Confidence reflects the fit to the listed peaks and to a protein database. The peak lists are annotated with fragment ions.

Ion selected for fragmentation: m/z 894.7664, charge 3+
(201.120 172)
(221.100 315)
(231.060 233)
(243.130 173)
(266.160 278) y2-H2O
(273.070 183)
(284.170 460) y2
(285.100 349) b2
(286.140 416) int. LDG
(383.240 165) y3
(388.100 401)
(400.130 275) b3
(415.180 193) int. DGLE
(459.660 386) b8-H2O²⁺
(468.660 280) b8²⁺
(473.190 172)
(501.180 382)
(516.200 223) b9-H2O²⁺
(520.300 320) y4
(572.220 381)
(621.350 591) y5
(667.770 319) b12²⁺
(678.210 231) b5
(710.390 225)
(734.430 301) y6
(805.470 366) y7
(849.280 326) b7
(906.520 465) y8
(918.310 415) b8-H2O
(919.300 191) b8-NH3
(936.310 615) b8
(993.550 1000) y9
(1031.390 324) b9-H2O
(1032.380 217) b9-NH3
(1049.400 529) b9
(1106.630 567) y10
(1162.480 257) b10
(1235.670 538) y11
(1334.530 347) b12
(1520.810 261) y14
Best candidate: M[Oxidation]HDYDGNSLLDGLELSTAITHVHK, 0.98
PTMs: oxidation on M1 | Molecular formula: C115H180N32O40S | Calculated mass: 2681.2755 Da | Mass error: +0.7 ppm | Intensity explained: 81% | From protein: Multiple coagulation factor deficiency protein 2 homolog (Mcfd2, Q8K5B3) | Species: Rattus norvegicus

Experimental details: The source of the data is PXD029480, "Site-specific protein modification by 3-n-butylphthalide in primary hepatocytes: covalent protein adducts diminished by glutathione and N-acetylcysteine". Derived from Rattus norvegicus. Primary rat hepatocyte proteins digested and analysed by LC-MS/MS on a Q Exactive HF-X to identify 3-OH-NBP-modified Cys, Lys and Ser sites. Protease for the digest: trypsin. The experiment used Q Exactive HF-X as its mass spectrometer.